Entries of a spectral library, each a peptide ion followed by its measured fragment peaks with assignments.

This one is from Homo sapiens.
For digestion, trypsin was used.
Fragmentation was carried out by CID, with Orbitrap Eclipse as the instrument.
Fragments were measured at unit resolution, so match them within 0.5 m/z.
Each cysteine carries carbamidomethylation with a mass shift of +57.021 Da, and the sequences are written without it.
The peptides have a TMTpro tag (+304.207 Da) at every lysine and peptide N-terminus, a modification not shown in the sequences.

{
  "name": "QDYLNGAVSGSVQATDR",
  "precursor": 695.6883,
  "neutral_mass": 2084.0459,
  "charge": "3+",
  "ions": [[290.2, 6, "y2"], [391.3, 10, "y3"], [412.8, 4, "b4 2+"], [460.8, 7, "y9 2+"], [462.3, 23, "y4"], [498.4, 84, "b6 2+"], [510.4, 12, "y10 2+"], [525.0, 21], [533.8, 100, "b7 2+"], [548.3, 4, "b2"], [574.5, 16, "y12 2+ or b8-H2O 2+"], [583.4, 87, "b8 2+"], [590.4, 35, "y5"], [618.0, 14, "b9-H2O 2+"], [626.9, 50, "b9 2+"], [631.3, 5, "y13 2+"], [646.5, 13, "b10-H2O 2+"], [675.0, 4], [683.9, 12], [689.5, 5, "y6"], [711.4, 7, "b3"], [739.5, 29, "b12-H2O 2+"], [776.5, 18, "y7"], [812.5, 4, "b13 2+"], [815.5, 5, "y8-H2O"], [824.6, 14, "b4"], [833.5, 48, "y8"], [834.4, 7, "y8 isotope"], [848.0, 20, "b14 2+"], [898.5, 17, "b15 2+"], [902.5, 14, "y9-H2O"], [920.5, 73, "y9"], [921.5, 9], [938.6, 7, "b5"], [995.6, 4, "b6"], [1001.6, 4, "y10-H2O"], [1019.6, 22, "y10"], [1049.5, 4, "b7-NH3"], [1066.6, 24, "b7"], [1165.7, 15, "b8"]]
}
ID confidence: confident, 99%